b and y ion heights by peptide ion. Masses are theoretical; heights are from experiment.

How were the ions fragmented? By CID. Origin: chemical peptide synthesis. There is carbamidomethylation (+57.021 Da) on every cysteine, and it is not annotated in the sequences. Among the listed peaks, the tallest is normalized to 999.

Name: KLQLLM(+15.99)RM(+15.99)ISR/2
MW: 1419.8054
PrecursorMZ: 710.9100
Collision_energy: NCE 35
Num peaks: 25
242.186 10 b2+
262.151 11 y2+
339.689 12 y5++
370.245 12 b3+
372.228 9 b6++
375.235 7 y3+
413.207 8 y6++
450.278 6 b7++
483.329 26 b4+
522.270 7 y4+
526.291 17 y8++
580.338 58 b9++
590.320 28 y9++
596.413 27 b5+
646.862 999 y10++
743.448 2 b6+
825.407 7 y6+
899.549 7 b7+
938.491 4 y7+
1046.585 2 b8+
1051.575 1 y8+
1159.669 8 b9+
1179.634 8 y9+
1246.701 9 b10+
1292.718 9 y10+

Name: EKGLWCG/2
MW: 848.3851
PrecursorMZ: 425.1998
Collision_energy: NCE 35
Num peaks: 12
236.070 999 y2+
258.145 45 b2+
307.668 13 b5++
315.166 3 b3+
387.684 362 b6++
422.149 1 y3+
428.250 1 b4+
535.233 11 y4+
592.255 155 y5+
614.330 95 b5+
720.350 4 y6+
774.360 5 b6+

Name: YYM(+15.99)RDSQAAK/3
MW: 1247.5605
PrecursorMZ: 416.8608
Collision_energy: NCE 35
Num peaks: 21
147.113 63 y1+
209.126 3 y4++
218.150 21 y2+
252.642 21 y5++
289.187 113 y3+
310.156 15 y6++
315.639 70 b4++
327.134 131 b2+
373.152 245 b5++
388.206 248 y7++
416.668 80 b6++
417.246 14 y4+
461.724 999 y8++
474.169 41 b3+
480.698 39 b7++
504.278 160 y5+
516.216 31 b8++
543.256 705 y9++
619.305 13 y6+
630.270 5 b4+
745.297 7 b5+

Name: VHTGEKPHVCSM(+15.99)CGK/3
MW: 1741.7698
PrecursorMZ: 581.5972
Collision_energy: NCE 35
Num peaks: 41
198.106 1 b4++
204.134 2 y2+
237.135 229 b2+
256.104 1 y4++
262.627 1 b5++
299.620 1 y5++
326.674 1 b6++
338.182 34 b3+
364.165 6 y3+
375.201 1 b7++
379.635 2 y6++
429.169 23 y7++
443.730 5 b8++
493.264 14 b9++
497.699 5 y8++
511.200 2 y4+
524.246 22 b5+
546.225 41 y9++
573.280 9 b10++
598.232 14 y5+
610.273 64 y10++
616.796 2 b11++
652.341 7 b6+
674.794 11 y11++
690.313 13 b12++
703.305 274 y12++
749.394 20 b7+
753.829 999 y13++
758.263 68 y6+
770.329 5 b13++
798.839 36 b14++
822.358 3 y14++
857.331 32 y7+
886.453 7 b8+
985.521 1 b9+
994.390 8 y8+
1091.443 41 y9+
1145.552 1 b10+
1219.538 1 y10+
1348.581 1 y11+
1379.620 1 b12+

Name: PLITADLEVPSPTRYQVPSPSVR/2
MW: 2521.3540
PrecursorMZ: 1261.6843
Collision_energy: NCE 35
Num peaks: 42
361.219 3 y3+
425.276 7 b4+
458.272 12 y4+
496.313 3 b5+
545.304 5 y5+
611.340 20 b6+
642.357 68 y6+
693.878 12 y12++
724.424 12 b7+
741.425 27 y7+
785.920 51 y14++
827.446 8 b15++
835.455 447 y15++
853.467 27 b8+
869.484 17 y8+
899.976 6 y16++
952.535 27 b9+
956.518 999 y17++
1014.031 42 y18++
1032.547 56 y9+
1049.550 22 y19++
1049.588 22 b10+
1081.578 11 b20++
1100.074 18 y20++
1136.620 12 b11+
1156.616 31 y21++
1174.628 8 b22++
1188.648 25 y10+
1213.158 102 y22++
1233.672 54 b12+
1289.696 5 y11+
1334.720 1 b13+
1386.749 10 y12+
1490.821 17 b14+
1570.834 40 y14+
1653.885 17 b15+
1669.902 32 y15+
1781.943 35 b16+
1798.945 4 y16+
1881.012 79 b17+
1912.029 7 y17+
1978.064 1 b18+